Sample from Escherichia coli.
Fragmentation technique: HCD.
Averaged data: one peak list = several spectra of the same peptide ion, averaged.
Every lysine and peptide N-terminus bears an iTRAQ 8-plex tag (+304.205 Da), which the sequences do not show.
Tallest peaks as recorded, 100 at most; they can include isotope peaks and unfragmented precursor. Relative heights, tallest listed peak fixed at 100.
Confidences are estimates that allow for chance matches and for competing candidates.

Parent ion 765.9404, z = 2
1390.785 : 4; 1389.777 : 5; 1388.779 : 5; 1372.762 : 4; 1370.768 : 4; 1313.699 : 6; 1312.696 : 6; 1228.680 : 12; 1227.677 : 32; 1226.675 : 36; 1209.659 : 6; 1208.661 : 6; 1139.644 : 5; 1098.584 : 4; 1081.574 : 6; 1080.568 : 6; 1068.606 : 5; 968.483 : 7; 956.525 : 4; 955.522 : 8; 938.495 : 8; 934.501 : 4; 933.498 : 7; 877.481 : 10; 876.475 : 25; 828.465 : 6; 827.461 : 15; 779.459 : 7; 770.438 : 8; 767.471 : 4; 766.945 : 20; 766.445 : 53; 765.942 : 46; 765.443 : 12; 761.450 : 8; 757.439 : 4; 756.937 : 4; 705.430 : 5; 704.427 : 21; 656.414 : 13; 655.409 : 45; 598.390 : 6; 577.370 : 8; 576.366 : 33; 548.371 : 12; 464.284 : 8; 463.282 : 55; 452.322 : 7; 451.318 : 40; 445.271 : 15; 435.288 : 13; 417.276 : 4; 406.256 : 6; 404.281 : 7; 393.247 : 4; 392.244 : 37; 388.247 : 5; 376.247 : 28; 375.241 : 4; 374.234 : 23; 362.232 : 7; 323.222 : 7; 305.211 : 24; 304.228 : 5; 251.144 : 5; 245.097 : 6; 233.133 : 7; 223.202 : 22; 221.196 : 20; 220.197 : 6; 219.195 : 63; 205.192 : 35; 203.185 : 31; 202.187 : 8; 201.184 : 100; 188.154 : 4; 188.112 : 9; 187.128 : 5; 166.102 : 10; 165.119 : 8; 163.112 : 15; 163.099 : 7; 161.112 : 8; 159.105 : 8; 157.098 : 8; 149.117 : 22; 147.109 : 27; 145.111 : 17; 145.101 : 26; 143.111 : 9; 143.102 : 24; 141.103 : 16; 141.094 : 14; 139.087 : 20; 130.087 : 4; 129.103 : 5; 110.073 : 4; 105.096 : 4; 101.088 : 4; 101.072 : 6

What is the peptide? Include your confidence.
{"SAIQGN[Deamidated]GFK": "very strong, 99%"}

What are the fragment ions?
- 101.072: Q immonium
- 305.211: whole tag
- 392.244: b1
- 393.247: b1 isotope
- 435.288: a2
- 445.271: b2-H2O
- 451.318: y1
- 452.322: y1 isotope
- 463.282: b2
- 464.284: b2 isotope
- 548.371: a3
- 576.366: b3
- 577.370: b3 isotope
- 598.390: y2
- 655.409: y3
- 656.414: y3 isotope
- 704.427: b4
- 705.430: b4 isotope
- 756.937: precursor-H2O 2+
- 757.439: precursor-H2O 2+ isotope
- 761.450: b5
- 765.942: precursor 2+
- 766.445: precursor 2+ isotope
- 766.945: precursor 2+ 2nd isotope
- 770.438: y4
- 827.461: y5
- 828.465: y5 isotope
- 876.475: b6
- 877.481: b6 isotope
- 933.498: b7
- 934.501: b7 isotope
- 938.495: y6-NH3
- 955.522: y6
- 956.525: y6 isotope
- 1068.606: y7
- 1080.568: b8
- 1081.574: b8 isotope
- 1139.644: y8

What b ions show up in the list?
b1, b2, b3, b4, b5, b6, b7 and b8.

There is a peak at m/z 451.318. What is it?
At m/z 451.318 the ion is y1, which denotes the last residue (K), charge 1+.